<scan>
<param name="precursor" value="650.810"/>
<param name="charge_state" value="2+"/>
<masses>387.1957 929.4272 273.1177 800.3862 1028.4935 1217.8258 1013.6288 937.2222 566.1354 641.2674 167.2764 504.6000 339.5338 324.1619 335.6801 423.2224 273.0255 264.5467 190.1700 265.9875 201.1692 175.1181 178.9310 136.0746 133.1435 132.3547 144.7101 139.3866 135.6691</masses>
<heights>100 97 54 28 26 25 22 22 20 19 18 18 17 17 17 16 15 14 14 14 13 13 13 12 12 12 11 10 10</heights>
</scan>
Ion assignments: y1 at 175.1181, y3 at 387.1957, y7 at 800.3862, y8 at 929.4272, y9 at 1028.4935, b3 at 273.1177
Leading candidate: SGQVEANLDPDR, 0.90
PTMs: none
Chemical formula: C52H85N17O22
Monoisotopic mass: 1299.6055 Da
Share of listed intensity explained: 47%
Bond coverage: 5 of 11
Order not shown by the fragments: S1-Q3, A6-D9, P10-D11

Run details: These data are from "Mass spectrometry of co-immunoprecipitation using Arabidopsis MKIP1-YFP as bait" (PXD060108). Organism: Arabidopsis thaliana. Experimental condition: strain: Col-0; extract: anti-YFP co-immunoprecipitate. Proteolysis was carried out with trypsin. The peptides were measured on Q Exactive. Multiply charged fragments may be listed at their singly charged m/z, since the data were charge-deconvoluted.